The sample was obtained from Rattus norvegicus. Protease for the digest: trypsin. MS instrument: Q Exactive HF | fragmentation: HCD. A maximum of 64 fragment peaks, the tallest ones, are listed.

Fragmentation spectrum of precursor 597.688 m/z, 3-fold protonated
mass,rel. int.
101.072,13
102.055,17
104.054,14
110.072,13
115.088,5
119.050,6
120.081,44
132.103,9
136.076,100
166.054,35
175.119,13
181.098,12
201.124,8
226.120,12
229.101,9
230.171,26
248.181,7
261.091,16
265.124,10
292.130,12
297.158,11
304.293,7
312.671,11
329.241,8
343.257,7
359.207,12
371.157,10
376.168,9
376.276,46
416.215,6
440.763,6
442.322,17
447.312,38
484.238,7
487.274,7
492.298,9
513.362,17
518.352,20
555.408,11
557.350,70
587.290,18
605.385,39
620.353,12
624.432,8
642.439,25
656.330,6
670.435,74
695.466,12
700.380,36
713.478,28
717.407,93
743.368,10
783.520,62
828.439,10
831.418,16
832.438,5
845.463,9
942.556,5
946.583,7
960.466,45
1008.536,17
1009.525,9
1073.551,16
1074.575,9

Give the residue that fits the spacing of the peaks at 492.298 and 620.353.
That is a gap of 128.055, so it matches glutamine (Q) (residue mass 128.059).

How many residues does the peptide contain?
13 residues long.

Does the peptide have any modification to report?
Reportable modification: yes; a TMT 6/10/11-plex tag on the N-terminus.

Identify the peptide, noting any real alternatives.
1) [TMT6plex]-IVDIIYQPQAVFR: 99%

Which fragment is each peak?
101.072 Imm-Q, 120.081 Imm-F, 136.076 Imm-Y, 175.119 y_1, 226.120 internal-QP, 230.171 intact tag, 292.130 internal-YQ, 297.158 internal-PQA, 343.257 b_1, 359.207 y_6^2, 442.322 b_2, 492.298 y_4, 557.350 b_3, 620.353 y_5, 642.439 a_4, 670.435 b_4, 700.380 y_6-NH3, 717.407 y_6, 783.520 b_5, 828.439 y_7-NH3, 845.463 y_7, 946.583 b_6, 1008.536 y_8

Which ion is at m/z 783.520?
m/z 783.520: b_5, the first 5 residues (IVDII), charge 1+.